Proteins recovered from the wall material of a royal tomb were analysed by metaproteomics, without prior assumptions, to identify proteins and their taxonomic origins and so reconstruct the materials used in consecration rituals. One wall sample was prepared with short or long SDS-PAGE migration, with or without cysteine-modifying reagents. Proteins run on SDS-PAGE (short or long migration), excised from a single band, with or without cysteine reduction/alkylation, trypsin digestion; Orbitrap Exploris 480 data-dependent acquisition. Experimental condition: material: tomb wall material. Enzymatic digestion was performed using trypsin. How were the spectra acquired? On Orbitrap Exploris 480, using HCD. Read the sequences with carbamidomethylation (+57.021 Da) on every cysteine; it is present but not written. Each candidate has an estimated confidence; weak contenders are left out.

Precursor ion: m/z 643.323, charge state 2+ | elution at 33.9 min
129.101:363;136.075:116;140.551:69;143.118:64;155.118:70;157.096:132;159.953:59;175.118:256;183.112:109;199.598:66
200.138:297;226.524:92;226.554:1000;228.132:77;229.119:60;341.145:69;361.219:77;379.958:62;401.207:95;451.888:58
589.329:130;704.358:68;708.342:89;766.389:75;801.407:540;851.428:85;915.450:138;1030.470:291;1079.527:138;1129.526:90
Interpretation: GVVDNPDEVSVR - 0.99
Modified residues: none | Formula: C53H88N16O21 | Cleavages seen: 8 of 11 | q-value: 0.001 | Observed mass: 1284.631 Da | Residues whose order the peaks leave open: G1-V2, E8-V9, S10-V11
Annotated peaks: 175.118 y1, 361.219 y3, 589.329 y5, 704.358 y6, 801.407 y7, 401.207 y7++, 915.450 y8, 1030.470 y9, 1129.526 y10, 157.096 b2, 129.101 a2, 229.119 int EV